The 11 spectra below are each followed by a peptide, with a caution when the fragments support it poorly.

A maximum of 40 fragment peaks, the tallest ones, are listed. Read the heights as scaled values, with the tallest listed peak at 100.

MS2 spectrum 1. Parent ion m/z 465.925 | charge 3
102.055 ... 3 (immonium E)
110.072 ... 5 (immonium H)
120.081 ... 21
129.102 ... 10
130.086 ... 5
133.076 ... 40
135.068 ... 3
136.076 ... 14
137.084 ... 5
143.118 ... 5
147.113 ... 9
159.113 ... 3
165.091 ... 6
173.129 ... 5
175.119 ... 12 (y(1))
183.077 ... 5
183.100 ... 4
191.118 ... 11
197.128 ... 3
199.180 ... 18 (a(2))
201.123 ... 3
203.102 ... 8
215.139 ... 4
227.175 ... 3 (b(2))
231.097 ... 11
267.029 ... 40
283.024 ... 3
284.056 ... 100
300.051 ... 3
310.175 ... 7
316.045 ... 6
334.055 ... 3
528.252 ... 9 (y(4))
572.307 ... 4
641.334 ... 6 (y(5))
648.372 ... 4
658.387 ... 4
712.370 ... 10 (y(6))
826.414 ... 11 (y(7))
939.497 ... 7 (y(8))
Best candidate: IITEINAIHTDR
Chance of being right: 99%
Other candidates: none
Intensity explained: 19% | Residues the ladder does not order: T3-E4, H9-D11

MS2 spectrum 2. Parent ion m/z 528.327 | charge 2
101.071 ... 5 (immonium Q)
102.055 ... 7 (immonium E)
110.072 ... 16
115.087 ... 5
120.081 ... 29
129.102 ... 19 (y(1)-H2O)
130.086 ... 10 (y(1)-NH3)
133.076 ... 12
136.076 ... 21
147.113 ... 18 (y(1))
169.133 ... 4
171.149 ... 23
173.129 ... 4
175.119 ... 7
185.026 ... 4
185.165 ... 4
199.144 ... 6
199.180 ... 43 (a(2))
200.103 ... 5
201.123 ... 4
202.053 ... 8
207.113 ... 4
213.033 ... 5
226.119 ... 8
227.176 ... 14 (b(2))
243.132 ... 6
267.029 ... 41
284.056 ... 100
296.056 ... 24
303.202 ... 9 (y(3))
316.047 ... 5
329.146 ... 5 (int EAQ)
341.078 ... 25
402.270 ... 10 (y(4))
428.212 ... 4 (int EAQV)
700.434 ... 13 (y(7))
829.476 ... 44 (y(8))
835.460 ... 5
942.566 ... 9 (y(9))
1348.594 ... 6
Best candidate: ILEAQVVGVK
Chance of being right: 99%
Other candidates: none
Intensity explained: 36% | Residues the ladder does not order: A4-V6, G8-V9

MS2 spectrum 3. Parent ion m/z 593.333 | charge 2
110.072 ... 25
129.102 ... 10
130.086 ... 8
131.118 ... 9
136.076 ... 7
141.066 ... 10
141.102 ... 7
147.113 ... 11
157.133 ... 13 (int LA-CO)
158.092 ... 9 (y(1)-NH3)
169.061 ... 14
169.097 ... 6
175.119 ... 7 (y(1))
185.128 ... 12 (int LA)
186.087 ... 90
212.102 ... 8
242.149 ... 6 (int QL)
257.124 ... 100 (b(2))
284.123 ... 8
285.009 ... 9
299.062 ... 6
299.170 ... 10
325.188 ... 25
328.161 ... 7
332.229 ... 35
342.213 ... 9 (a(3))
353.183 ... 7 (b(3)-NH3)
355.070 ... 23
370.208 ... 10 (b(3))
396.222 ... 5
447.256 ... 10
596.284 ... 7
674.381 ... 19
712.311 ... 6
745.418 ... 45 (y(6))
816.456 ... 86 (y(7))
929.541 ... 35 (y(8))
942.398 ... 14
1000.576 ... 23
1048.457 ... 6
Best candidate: QQLAKLAEER
Chance of being right: 90%
Other candidates: none
Intensity explained: 45% | Residues the ladder does not order: K5-E9

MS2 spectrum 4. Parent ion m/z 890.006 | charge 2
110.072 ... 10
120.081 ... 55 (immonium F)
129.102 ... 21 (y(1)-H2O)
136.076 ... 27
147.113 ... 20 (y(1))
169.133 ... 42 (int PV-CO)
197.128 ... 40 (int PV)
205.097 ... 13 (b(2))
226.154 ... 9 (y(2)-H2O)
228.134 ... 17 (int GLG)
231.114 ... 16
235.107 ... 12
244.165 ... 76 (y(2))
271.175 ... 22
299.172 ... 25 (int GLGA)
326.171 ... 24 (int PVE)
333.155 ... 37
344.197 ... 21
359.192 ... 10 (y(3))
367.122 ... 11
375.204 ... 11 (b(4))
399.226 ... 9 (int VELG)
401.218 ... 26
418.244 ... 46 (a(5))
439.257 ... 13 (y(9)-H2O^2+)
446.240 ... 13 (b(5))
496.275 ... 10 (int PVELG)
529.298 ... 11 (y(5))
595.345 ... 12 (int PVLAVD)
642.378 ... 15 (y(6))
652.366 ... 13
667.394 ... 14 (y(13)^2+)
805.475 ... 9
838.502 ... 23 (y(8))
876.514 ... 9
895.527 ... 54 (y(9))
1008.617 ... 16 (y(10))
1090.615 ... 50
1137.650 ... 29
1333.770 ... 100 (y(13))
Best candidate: FGLGAPVELGPVLAVDPK
Chance of being right: 99%
Other candidates: none
Intensity explained: 70% | Residues the ladder does not order: F1-G2, L3-G4, P6-E8, P11-V12, A14-V15

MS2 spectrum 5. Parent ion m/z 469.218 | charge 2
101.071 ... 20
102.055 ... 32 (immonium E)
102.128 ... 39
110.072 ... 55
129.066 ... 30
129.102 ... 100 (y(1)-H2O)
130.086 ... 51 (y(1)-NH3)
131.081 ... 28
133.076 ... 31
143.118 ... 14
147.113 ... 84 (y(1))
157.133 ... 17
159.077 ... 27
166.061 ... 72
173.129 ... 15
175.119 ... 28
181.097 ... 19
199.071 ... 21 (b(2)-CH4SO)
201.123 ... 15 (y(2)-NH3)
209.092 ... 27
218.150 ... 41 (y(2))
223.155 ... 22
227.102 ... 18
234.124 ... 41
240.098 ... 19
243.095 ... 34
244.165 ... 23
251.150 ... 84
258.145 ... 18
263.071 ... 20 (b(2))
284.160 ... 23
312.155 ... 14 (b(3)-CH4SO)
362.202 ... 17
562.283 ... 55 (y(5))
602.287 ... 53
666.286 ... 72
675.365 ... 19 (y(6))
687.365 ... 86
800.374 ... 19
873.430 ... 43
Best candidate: M[+15.9949]DITNEAK
Chance of being right: 99%
Other candidates: none
Intensity explained: 31% | Residues the ladder does not order: M1-D2, T4-E6

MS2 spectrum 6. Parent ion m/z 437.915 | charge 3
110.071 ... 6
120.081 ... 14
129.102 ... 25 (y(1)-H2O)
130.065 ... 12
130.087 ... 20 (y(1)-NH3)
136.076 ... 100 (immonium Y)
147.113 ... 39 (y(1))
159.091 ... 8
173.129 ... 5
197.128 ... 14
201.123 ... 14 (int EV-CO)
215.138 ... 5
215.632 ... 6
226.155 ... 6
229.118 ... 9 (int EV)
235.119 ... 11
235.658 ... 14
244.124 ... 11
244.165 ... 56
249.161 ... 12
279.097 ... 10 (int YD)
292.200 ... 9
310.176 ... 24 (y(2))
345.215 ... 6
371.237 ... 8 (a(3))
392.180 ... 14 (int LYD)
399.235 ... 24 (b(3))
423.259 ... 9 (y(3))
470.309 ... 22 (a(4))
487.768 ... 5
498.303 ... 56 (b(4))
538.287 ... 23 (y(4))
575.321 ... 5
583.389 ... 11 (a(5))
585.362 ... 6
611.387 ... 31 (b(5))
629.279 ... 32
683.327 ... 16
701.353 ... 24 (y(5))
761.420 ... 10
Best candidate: LREVLYDLYK
Chance of being right: 99%
Other candidates: none
Intensity explained: 63% | Residues the ladder does not order: L1-E3

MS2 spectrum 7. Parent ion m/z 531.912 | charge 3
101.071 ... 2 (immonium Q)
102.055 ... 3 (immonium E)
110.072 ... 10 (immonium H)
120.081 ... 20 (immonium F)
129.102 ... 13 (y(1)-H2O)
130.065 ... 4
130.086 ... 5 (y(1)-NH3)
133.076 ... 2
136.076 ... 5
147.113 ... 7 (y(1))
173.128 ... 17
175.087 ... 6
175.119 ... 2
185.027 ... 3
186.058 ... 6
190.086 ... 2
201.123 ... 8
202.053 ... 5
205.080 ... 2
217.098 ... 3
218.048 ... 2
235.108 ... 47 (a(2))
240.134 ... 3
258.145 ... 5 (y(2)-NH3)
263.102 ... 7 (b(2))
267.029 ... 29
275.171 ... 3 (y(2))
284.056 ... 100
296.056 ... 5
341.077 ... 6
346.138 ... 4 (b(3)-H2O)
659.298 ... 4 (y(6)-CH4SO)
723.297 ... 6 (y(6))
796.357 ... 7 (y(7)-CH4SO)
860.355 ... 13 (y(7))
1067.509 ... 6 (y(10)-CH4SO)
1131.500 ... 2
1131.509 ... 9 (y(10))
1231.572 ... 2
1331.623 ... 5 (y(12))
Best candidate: DFTVSALHGDM[+15.9949]EQK
Chance of being right: 90%
Other candidates: none
Intensity explained: 45% | Residues the ladder does not order: D1-F2, T3-V4, S5-L7, G9-E12

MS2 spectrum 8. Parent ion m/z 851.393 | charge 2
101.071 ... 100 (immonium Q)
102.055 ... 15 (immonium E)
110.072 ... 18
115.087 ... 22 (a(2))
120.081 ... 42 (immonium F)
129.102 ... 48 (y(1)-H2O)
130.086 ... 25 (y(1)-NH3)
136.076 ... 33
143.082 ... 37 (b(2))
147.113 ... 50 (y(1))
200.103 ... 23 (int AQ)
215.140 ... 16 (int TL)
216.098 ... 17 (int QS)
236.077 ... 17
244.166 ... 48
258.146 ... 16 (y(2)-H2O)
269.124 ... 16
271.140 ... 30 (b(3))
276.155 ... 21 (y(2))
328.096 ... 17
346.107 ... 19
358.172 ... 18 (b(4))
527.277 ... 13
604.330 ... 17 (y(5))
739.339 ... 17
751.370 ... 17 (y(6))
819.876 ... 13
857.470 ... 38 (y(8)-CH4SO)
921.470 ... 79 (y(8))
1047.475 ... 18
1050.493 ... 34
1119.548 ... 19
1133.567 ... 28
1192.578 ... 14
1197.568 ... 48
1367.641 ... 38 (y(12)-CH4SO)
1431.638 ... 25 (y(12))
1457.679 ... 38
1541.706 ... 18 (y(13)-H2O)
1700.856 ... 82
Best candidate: AAQSM[+15.9949]FEGLM[+15.9949]NTLEK
Chance of being right: 99%
Other candidates: none
Intensity explained: 59% | Residues the ladder does not order: M5-E7, G8-L9, N11-L13

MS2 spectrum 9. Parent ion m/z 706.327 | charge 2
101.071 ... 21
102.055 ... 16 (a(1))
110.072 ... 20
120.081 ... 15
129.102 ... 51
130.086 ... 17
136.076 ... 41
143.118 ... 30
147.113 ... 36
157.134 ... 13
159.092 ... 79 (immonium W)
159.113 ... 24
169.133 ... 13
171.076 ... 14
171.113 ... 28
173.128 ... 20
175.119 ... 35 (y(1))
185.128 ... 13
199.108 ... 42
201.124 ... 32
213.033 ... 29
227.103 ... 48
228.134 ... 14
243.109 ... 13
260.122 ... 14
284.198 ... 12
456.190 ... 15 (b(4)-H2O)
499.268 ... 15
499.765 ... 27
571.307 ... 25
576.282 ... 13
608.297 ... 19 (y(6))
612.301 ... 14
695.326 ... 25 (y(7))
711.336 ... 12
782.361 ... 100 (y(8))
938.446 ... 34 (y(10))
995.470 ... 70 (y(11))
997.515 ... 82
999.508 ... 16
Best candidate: ETWGGVSSGSTSTR
Chance of being right: 90%
Other candidates: none
Intensity explained: 34% | Residues the ladder does not order: E1-W3, G5-V6, G9-T13

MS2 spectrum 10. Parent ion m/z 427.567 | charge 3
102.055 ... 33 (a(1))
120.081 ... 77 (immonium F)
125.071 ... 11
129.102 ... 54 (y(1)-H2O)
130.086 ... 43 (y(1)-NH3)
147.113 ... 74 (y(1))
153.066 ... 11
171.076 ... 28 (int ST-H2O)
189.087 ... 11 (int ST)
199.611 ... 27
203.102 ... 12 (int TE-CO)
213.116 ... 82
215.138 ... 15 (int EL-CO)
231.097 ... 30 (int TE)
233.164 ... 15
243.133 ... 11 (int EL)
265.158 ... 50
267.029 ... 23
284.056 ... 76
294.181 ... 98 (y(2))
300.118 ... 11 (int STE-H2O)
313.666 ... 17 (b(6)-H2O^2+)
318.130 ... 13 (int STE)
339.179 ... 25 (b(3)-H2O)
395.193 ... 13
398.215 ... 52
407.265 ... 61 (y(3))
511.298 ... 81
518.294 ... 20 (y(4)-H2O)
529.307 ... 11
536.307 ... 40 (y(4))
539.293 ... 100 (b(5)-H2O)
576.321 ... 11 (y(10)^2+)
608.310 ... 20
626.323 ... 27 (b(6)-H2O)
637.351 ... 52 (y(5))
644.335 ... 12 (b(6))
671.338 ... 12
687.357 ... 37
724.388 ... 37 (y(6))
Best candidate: EARSLSTELFK
Chance of being right: 50%
Other candidates: EARSLSTEIFK (prob. 50%)
I/L variants: identical fragment masses.

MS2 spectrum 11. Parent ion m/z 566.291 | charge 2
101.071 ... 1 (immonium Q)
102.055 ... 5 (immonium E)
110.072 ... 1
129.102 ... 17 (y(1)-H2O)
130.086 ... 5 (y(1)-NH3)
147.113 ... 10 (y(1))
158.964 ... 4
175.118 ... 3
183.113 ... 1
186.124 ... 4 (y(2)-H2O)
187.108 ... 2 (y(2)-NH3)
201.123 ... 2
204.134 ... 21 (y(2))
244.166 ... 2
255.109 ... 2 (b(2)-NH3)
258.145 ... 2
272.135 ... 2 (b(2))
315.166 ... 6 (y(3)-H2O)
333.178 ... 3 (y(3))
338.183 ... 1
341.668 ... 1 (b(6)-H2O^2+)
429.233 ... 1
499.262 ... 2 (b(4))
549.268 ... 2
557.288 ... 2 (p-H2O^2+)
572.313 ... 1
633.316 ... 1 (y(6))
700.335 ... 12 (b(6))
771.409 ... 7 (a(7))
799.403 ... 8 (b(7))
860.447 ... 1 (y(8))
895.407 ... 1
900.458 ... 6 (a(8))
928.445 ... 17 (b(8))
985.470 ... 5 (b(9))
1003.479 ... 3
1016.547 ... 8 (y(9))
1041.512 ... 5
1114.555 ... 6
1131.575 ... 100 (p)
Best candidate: DRVQSNVEGK
Chance of being right: 99%
Other candidates: none
Intensity explained: 88% | Residues the ladder does not order: V3-Q4, S5-N6

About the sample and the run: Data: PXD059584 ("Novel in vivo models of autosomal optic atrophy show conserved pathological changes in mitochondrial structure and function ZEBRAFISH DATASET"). The sample analysed here came from Danio rerio. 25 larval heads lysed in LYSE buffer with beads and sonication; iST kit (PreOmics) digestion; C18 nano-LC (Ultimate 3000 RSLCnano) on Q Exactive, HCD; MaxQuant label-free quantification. The digest was prepared with trypsin. Measured on Q Exactive. Fragment m/z values are singly charged equivalents where a charge could be assigned, and as recorded otherwise.